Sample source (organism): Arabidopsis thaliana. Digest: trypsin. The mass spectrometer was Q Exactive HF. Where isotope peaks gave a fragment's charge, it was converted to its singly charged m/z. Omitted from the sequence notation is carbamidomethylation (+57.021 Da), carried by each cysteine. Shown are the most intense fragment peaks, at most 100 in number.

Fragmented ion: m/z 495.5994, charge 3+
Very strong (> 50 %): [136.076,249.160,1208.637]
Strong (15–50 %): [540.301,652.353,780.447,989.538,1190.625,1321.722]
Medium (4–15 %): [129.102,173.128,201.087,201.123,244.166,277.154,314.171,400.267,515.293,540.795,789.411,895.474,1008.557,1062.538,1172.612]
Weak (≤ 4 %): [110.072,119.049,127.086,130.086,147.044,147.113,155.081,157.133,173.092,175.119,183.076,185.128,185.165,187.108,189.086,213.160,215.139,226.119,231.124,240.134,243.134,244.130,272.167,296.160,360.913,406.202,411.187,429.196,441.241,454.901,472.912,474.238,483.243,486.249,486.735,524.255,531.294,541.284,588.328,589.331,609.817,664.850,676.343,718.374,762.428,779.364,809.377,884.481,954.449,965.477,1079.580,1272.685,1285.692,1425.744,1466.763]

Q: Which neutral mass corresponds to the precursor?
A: 1483.776 Da, where the mass equals 3 times (m/z − 1.00728).

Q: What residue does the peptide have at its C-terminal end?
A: K (lysine).

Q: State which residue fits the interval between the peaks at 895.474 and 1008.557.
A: The separation is 113.083, consistent with leucine or isoleucine (L/I) at residue mass 113.084.

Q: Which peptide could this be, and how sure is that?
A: {"YLEALDKHDRPK": 0.99}

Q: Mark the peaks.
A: 110.072 (H immonium); 129.102 (y1-H2O); 130.086 (y1-NH3); 136.076 (Y immonium); 147.113 (y1); 157.133 (internal-AL-CO); 173.092 (internal-EA-CO); 183.076 (internal-EA-H2O); 185.128 (internal-AL); 201.087 (internal-EA); 215.139 (internal-LE-CO); 243.134 (internal-LE); 244.130 (internal-DK); 244.166 (y2); 249.160 (a2); 277.154 (b2); 296.160 (internal-LEA-H2O); 314.171 (internal-LEA); 400.267 (y3); 429.196 (internal-EALD); 515.293 (y4); 531.294 (y9-H2O++); 540.301 (y9++); 652.353 (y5); 780.447 (y6); 895.474 (y7); 1008.557 (y8); 1190.625 (y10-H2O); 1208.637 (y10); 1321.722 (y11)

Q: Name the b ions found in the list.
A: b2.

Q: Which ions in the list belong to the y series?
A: y1, y2, y3, y4, y5, y6, y7, y8, y9, y10 and y11.